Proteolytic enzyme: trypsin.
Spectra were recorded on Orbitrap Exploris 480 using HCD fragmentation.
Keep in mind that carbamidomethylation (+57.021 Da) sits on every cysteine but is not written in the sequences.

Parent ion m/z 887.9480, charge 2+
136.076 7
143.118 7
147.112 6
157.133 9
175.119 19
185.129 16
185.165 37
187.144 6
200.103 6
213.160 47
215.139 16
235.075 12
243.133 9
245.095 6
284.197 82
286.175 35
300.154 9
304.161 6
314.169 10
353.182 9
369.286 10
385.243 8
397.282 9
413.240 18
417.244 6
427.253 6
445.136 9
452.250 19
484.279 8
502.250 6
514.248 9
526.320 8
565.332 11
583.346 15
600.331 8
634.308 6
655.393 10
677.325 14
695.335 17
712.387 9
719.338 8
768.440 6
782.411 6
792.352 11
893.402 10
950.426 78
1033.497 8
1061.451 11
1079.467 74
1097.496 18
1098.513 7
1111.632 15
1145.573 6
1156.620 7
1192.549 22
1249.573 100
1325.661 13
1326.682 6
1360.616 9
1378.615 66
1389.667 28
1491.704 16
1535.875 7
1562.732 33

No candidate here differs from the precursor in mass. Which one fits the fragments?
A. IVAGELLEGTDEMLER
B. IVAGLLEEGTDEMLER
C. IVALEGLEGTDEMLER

C, namely IVALEGLEGTDEMLER. Per candidate, the matched b and y ions number 14 for A, 12 for B and 18 for C.

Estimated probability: 0.99
Fragment ions:
175.12  y1
304.16  y2
417.24  y3
677.33  y5
792.35  y6
893.40  y7
950.43  y8
1079.47  y9
1192.55  y10
1249.57  y11
1378.62  y12
1491.70  y13
1562.73  y14
213.16  b2
284.20  b3
397.28  b4
526.32  b5
583.35  b6
1061.45  y9-18
1360.62  y12-18
565.33  b6-18
185.17  a2
369.29  a4
157.13  internal AL-28
185.13  internal AL
215.14  internal LE-28
243.13  internal LE
300.15  internal LEG
314.17  internal ALE
413.24  internal VALE